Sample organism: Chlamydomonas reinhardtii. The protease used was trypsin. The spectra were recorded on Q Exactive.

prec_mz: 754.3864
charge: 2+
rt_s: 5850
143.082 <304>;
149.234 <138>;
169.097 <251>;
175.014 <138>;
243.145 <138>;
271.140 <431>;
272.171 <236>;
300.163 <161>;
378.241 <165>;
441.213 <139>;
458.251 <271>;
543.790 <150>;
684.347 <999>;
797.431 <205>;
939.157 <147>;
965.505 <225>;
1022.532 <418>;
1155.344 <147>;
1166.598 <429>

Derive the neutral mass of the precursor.
First m/z − 1.00728, then × 2: 1506.758 Da.

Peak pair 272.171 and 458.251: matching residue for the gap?
Delta = 186.080; match: tryptophan (W) (residue mass 186.079).

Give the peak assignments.
143.08 b2; 169.10 internal PA; 243.15 a4; 271.14 b4; 272.17 y2; 458.25 y3; 684.35 y5; 797.43 y6; 1022.53 y9; 1166.60 y11

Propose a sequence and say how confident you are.
AAAGAGSGPALPEWPR
Confidence: firm

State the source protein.
Uncharacterized protein (CHLRE_17g743597v5, A0A2K3CRX4), residues 247 to 262.

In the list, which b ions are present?
b2 and b4.

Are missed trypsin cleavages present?
No site was missed.

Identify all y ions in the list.
y2, y3, y5, y6, y9 and y11.